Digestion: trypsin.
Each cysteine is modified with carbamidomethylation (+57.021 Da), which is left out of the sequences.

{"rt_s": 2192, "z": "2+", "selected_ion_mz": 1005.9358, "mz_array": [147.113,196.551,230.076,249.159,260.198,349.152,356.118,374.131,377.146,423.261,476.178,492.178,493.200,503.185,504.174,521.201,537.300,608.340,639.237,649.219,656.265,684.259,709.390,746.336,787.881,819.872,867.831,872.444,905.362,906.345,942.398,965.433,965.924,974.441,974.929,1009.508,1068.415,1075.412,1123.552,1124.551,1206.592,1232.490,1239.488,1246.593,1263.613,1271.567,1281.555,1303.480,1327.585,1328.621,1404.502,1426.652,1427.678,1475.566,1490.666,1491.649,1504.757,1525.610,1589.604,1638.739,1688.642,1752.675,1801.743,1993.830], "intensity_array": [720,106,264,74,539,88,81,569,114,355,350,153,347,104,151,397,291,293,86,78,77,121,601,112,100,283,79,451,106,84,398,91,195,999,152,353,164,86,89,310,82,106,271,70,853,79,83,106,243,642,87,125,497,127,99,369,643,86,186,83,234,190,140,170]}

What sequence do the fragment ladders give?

With a charge of 2+, the precursor at m/z 1005.9358 amounts to 2009.857 Da as a neutral molecule.

y ladder from the C-terminus, baseline water + proton = 19.018:
y1 147.113: +128.095 = K
y2 260.198: +113.085 = L/I
y3 423.261: +163.063 = Y
y4 537.300: +114.039 = N
y5 608.340: +71.040 = A
y6 709.390: +101.050 = T
y7 872.444: +163.054 = Y
y8 1009.508: +137.064 = H
y9 1123.552: +114.044 = N
y? 1490.666: +367.114 = residues left unassigned
Mass difference, last y ion to MH+: 520.20 = residues left unassigned

For the b series, read from the N-terminus and start from a proton (1.007):
b? 374.131: +373.124 = residues left unassigned
b? 521.201: +147.070 = F
b? 684.259: +163.058 = Y

From b 684.259, y 1123.552 and the neutral mass: 204.06 = maybe G + M(+15.99); order not shown

Partial sequence: <gap 373.124>FY<gap 204.06>NHYTANYLK. Mass does not tell L from I, so L stands for either.

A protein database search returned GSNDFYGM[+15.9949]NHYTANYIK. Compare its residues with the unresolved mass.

373.124 Da is GSND, whose residues add up to 373.123.
204.06 Da is GM[+15.9949], whose residues add up to 204.057.
The peptide's calculated mass is 2009.858 Da.

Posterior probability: 0.99
Fragment matches: 147.113 is y1, 260.198 is y2, 349.152 is ANY internal, 356.118 is b4-H2O, 374.131 is b4, 377.146 is NDF internal, 423.261 is y3, 503.185 is b5-H2O, 504.174 is b5-NH3, 521.201 is b5, 537.300 is y4, 608.340 is y5, 656.265 is a6, 684.259 is b6, 709.390 is y6, 867.831 is b15-NH3++, 872.444 is y7, 1009.508 is y8, 1123.552 is y9, 1206.592 is y10-CH4SO, 1263.613 is y11-CH4SO, 1327.585 is y11, 1490.666 is y12